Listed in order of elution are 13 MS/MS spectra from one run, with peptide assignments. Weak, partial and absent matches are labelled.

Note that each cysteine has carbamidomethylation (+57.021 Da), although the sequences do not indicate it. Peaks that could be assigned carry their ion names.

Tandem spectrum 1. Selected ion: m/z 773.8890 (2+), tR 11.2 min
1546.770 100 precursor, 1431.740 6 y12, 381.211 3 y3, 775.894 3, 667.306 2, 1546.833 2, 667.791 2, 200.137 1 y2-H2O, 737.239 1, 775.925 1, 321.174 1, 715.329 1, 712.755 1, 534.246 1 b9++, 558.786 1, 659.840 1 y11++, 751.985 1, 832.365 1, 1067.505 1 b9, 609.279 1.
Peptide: DLPPRTEEEVYAK
Confidence in the match: highly likely
Modifications: none
Monoisotopic mass: 1545.7675 Da
Taxon: Akkermansia muciniphila

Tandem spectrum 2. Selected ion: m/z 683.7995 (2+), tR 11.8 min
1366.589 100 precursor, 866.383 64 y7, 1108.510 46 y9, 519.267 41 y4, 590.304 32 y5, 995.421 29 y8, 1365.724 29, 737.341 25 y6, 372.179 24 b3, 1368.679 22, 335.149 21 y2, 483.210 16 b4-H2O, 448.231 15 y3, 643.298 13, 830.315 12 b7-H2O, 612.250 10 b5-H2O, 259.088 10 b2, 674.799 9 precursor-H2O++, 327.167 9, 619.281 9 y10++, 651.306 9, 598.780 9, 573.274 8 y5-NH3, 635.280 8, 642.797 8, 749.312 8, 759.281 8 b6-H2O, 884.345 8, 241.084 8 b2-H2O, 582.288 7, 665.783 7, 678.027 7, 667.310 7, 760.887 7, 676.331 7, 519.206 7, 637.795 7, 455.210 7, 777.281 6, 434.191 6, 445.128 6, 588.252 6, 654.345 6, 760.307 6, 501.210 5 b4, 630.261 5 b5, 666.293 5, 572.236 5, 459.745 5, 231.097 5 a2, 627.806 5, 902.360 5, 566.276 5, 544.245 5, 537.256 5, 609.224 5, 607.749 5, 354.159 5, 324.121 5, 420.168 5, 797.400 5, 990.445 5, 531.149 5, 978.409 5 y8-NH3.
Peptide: EELEEM[+15.9949]AAICR
Confidence in the match: almost certain
Modifications: oxidation on M6
Monoisotopic mass: 1365.5905 Da
Taxon: Akkermansia muciniphila

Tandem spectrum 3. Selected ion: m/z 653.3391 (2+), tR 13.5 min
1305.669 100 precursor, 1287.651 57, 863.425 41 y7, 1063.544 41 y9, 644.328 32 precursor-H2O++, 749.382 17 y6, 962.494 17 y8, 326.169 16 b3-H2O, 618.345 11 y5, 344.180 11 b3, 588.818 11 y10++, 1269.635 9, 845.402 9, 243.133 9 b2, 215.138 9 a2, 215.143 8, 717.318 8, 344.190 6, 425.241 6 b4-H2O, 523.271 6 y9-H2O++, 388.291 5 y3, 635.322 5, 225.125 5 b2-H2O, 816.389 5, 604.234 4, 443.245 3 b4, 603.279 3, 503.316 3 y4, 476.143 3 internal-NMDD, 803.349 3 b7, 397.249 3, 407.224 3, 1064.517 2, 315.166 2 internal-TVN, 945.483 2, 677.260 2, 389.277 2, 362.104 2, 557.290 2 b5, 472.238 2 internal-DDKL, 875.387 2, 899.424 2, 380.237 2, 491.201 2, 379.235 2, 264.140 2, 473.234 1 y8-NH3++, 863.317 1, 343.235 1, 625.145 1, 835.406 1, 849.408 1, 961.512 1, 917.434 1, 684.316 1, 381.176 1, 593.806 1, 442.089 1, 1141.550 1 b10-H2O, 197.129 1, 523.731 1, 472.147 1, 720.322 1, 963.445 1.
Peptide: ELTVNMDDKLK
Confidence in the match: almost certain
Modifications: none
Monoisotopic mass: 1304.6646 Da
Taxon: Akkermansia muciniphila

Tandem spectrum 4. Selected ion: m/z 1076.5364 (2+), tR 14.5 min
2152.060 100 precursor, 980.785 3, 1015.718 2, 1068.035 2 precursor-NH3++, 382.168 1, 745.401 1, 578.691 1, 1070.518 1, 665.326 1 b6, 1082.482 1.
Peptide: TPYFGVDKEGGTGVNSSAPIR
Confidence in the match: about even

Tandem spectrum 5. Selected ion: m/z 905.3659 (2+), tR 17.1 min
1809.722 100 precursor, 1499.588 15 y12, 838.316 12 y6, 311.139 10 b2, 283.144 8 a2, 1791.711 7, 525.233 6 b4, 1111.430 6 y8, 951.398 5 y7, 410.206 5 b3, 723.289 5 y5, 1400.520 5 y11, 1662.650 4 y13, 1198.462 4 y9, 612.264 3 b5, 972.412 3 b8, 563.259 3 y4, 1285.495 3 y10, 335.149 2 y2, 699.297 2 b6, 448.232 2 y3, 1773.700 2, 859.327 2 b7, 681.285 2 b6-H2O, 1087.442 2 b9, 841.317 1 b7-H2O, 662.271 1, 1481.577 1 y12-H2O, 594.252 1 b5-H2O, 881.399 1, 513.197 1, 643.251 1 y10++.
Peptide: FYVDSSCIDCDLCR
Confidence in the match: almost certain
Modifications: only the fixed ones
Monoisotopic mass: 1808.7168 Da
Taxon: Akkermansia muciniphila

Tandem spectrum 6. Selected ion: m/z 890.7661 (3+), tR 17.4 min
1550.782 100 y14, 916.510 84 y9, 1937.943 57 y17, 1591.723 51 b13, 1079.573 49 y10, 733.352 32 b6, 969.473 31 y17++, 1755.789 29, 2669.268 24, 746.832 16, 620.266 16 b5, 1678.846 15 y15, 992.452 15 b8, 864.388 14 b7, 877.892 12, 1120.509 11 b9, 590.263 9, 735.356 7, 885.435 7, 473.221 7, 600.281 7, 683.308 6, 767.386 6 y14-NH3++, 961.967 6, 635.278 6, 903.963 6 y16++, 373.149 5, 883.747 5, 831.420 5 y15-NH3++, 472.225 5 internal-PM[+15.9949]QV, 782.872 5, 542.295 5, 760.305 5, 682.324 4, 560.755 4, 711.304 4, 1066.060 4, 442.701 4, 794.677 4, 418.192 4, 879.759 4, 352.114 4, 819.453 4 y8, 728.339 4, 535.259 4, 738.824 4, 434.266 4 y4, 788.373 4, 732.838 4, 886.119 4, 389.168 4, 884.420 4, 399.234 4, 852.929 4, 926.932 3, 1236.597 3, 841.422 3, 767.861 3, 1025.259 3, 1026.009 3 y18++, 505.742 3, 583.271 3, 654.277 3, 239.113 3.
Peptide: AQYQEIMQQPM[+15.9949]QVYPGSQLTVSK
Confidence in the match: highly likely
Modifications: oxidation on M11
Monoisotopic mass: 2669.2829 Da
Taxon: Akkermansia muciniphila

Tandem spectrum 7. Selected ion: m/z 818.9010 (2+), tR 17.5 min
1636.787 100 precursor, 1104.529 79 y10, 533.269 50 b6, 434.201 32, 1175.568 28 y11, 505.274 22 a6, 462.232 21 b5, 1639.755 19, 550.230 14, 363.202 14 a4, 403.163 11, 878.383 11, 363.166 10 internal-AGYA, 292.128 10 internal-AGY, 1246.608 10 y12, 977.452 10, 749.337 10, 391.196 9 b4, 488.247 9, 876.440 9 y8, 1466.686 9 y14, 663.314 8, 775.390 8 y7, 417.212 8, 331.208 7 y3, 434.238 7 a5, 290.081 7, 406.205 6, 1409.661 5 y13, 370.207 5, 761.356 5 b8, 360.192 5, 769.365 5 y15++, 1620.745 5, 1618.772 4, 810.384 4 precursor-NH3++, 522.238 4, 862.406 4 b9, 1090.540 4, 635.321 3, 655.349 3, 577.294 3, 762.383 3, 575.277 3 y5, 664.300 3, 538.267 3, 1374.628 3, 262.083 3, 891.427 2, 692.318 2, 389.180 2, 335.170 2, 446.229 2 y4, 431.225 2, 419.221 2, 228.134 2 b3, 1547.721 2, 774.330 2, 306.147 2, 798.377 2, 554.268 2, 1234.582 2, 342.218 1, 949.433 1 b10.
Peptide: VAGYAAPMTSLEDGVR
Confidence in the match: almost certain
Modifications: none
Monoisotopic mass: 1635.7927 Da
Taxon: Akkermansia muciniphila

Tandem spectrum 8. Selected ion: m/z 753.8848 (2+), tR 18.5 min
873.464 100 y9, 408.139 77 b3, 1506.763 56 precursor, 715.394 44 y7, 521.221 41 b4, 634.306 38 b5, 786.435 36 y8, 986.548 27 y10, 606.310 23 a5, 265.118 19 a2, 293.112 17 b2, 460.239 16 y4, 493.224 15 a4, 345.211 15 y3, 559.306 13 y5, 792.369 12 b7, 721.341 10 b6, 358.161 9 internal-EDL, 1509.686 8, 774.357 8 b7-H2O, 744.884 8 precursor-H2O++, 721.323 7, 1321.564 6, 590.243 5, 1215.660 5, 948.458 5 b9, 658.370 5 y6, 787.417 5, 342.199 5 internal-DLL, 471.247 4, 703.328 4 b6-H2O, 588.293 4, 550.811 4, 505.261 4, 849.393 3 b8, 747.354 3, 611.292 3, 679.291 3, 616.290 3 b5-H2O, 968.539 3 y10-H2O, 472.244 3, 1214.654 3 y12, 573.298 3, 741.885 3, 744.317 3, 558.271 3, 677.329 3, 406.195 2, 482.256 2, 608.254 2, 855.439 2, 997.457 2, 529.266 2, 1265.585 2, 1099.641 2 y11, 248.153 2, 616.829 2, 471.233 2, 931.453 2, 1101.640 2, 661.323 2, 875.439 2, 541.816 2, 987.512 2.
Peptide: YEDLLSAGVVDPTK
Confidence in the match: almost certain
Modifications: none
Monoisotopic mass: 1505.7613 Da
Taxon: Akkermansia muciniphila

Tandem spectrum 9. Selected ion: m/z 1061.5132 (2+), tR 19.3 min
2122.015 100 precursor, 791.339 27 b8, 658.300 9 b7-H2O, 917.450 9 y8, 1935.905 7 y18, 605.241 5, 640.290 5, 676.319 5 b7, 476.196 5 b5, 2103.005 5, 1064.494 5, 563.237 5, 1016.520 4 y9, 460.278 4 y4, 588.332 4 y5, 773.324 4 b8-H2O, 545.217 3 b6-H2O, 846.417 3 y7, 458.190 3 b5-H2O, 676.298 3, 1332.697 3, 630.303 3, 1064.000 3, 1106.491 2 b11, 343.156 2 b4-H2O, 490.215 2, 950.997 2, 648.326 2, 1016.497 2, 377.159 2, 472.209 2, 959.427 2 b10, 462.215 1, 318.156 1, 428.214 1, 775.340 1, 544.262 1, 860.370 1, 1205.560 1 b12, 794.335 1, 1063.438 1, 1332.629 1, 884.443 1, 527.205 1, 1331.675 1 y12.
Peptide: SVSSDSLDPAFVAEEQEIAK
Confidence in the match: almost certain
Modifications: none
Monoisotopic mass: 2121.0114 Da
Taxon: Akkermansia muciniphila

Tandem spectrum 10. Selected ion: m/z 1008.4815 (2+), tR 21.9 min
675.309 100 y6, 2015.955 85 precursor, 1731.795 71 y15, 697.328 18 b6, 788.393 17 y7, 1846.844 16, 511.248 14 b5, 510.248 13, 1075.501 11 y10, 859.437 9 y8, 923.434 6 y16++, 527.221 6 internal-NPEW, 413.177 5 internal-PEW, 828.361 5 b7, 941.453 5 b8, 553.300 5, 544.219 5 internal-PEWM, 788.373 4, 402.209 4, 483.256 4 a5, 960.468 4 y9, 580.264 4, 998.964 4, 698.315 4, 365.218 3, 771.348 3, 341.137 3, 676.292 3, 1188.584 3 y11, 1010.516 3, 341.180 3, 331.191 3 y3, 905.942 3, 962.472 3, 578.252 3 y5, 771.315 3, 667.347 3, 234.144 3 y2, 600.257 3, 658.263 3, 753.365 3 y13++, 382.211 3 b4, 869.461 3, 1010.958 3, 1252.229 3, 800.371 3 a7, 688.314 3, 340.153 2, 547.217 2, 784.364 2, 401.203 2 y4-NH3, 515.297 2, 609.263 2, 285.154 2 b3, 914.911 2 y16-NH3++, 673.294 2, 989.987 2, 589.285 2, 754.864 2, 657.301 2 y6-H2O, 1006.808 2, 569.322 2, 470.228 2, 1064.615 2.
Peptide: AVNPEWMIDTALPCSPSK
Confidence in the match: almost certain
Modifications: only the fixed ones
Monoisotopic mass: 2014.9492 Da
Taxon: Akkermansia muciniphila

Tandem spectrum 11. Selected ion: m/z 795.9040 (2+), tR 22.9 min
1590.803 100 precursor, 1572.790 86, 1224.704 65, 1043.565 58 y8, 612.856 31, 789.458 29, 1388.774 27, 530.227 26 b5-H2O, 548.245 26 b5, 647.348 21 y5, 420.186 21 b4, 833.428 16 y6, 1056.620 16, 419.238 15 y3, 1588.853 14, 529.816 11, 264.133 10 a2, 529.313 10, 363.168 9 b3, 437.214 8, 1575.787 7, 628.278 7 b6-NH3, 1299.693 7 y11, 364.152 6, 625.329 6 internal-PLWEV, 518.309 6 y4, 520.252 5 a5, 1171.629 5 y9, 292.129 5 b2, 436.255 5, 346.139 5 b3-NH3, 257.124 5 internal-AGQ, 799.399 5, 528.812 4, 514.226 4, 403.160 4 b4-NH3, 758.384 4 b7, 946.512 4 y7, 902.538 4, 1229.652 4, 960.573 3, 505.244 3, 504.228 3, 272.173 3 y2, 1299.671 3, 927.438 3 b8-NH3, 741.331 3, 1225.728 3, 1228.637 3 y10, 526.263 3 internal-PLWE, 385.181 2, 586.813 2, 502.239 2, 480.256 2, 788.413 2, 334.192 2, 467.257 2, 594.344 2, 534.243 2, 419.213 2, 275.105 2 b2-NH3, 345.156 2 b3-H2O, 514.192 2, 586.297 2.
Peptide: QYAGQPLWEVFPR
Confidence in the match: almost certain
Modifications: none
Monoisotopic mass: 1589.7991 Da
Taxon: Akkermansia muciniphila
Likely also present: EAYPAPGIPVIFSAR, 2+, precursor 794.43. Ions: b3 at 364.15 | y4 at 480.26 | y7 at 789.46 | b8 at 799.40 | y8 at 902.54 | y10 at 1056.62 | y12 at 1224.70

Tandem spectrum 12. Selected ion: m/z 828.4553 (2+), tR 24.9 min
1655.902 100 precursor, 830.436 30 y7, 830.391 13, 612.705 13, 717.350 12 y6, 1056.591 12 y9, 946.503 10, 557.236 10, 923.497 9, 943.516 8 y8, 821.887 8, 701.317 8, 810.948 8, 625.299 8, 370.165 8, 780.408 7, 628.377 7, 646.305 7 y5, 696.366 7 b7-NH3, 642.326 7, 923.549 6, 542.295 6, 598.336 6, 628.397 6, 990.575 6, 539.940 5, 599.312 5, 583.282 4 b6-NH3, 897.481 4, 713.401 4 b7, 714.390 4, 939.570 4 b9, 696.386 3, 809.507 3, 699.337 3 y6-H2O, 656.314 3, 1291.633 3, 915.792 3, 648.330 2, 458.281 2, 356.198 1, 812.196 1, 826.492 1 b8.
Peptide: GPIFANLILADEINR
Confidence in the match: highly likely
Modifications: none
Monoisotopic mass: 1654.9043 Da
Taxon: Akkermansia muciniphila

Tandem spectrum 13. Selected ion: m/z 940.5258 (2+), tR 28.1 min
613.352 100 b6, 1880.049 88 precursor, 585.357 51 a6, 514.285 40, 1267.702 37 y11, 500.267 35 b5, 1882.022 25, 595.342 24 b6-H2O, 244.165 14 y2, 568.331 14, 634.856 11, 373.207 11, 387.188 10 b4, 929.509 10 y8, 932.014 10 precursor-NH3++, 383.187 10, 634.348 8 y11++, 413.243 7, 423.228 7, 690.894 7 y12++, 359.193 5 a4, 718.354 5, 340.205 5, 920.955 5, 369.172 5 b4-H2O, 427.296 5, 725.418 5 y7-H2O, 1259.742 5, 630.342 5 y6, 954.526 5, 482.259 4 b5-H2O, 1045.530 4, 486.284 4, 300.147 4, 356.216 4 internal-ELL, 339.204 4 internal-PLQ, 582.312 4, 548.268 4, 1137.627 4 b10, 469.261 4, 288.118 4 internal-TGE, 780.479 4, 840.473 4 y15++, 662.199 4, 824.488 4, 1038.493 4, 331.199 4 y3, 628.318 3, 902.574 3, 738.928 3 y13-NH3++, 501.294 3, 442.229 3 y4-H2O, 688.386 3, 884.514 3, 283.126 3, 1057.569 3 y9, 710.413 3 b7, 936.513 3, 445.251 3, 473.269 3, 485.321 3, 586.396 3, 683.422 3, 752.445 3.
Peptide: VTGELLPLQWLGIESPK
Confidence in the match: almost certain
Modifications: none
Monoisotopic mass: 1879.0455 Da
Taxon: Akkermansia muciniphila

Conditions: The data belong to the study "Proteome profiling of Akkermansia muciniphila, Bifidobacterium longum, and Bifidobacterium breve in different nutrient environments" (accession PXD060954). Taxon: Akkermansia muciniphila ATCC BAA-835. Recorded for this sample: strain: ATCC BAA-835; treatment: monoculture; medium: BHI base medium; material: cell pellet; time: 24 h. Cleavage enzyme: trypsin. The experiment used timsTOF Pro as its mass spectrometer.